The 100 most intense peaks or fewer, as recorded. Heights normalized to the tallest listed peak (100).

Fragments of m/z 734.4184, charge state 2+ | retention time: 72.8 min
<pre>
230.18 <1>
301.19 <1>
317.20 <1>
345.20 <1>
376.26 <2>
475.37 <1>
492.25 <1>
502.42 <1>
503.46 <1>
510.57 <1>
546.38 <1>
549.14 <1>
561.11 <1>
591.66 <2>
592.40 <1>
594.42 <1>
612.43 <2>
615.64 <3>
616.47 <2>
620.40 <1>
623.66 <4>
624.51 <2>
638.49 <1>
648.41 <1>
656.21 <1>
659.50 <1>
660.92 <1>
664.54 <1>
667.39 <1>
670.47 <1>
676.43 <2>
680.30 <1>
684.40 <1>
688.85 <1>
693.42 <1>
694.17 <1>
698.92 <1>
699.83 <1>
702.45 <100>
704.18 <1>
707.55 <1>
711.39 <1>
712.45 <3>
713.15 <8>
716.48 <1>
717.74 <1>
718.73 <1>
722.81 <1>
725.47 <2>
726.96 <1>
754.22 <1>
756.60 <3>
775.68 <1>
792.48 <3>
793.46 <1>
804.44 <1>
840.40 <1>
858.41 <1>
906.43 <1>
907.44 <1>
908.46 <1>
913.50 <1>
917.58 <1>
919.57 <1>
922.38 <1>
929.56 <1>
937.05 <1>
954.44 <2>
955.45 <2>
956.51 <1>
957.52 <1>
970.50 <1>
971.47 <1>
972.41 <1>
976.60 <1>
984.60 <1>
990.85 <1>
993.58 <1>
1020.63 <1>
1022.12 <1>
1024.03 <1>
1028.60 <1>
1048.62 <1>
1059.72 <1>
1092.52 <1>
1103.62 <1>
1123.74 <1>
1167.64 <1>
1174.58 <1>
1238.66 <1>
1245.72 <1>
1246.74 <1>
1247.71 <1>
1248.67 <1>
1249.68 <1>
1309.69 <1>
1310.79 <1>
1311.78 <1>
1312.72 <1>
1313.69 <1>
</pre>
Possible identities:
#1 [TMT6plex]-DM[Oxidation]GYPLAVK[TMT6plex], probability 90%
Modifications: a TMT 6/10/11-plex tag on the N-terminus, oxidation on M2 and a TMT 6/10/11-plex tag on K9; Share of listed intensity explained: 4%; Bond coverage: 1 of 8; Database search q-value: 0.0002; Source protein: Ubiquitin carboxyl-terminal hydrolase 13 (USP13, Q92995); Stretches of unproven order: D1-Y4, P5-K9
Peak assignments: b4 (712.45); parent-H2O^2 (725.47); y5 (756.60)

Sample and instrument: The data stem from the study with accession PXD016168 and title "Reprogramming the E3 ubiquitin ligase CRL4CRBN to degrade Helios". The sample was prepared from Homo sapiens. The sample: run type: fraction series; strain: Jurkat; material: cells; health: T-cell acute lymphoblastic leukemia cell line; time: 4 hours; tmt channels: vehicle (DMSO) x3, ALV1 1 µM, ALV2 1 µM; fraction: 9. Proteins were subjected to digestion with trypsin. Tandem mass spectra were obtained on Orbitrap Fusion Lumos by means of CID fragmentation. Fragment m/z values are accurate only to about 0.5.